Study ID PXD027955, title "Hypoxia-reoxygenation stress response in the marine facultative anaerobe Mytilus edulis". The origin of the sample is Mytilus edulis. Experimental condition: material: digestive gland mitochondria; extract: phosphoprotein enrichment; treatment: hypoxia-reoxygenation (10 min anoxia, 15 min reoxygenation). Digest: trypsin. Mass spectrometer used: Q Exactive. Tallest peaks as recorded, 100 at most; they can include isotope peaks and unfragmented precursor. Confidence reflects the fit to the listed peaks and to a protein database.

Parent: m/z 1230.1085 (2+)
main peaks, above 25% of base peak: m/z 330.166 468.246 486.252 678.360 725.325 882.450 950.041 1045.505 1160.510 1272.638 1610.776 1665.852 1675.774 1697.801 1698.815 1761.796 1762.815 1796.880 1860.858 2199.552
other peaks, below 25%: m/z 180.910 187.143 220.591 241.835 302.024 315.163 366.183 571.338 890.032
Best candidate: TIDVGIVSSEDALNYGFSGVM[Oxidation]LR
Assignment confidence: 0.90
Elemental formula: C107H171N27O37S | Monoisotopic mass: 2458.2050 Da | Mass error: -1.0 ppm | Intensity explained: 66% | Order not fixed by the main ion series: T1-D3, V4-G5, S8-A12, L13-N14, G16-F17, S18-R23
Labelled peaks:
* 187.14 = a(2)
* 330.17 = b(3)
* 468.25 = b(5)-18
* 486.25 = b(5)
* 678.36 = y(6)
* 882.45 = y(8)
* 1045.51 = y(9)
* 1272.64 = y(11)
* 1610.78 = y(15)-64
* 1697.80 = y(16)-64
* 1698.82 = y(16)-64 isotope
* 1761.80 = y(16)
* 1796.88 = y(17)-64
* 1860.86 = y(17)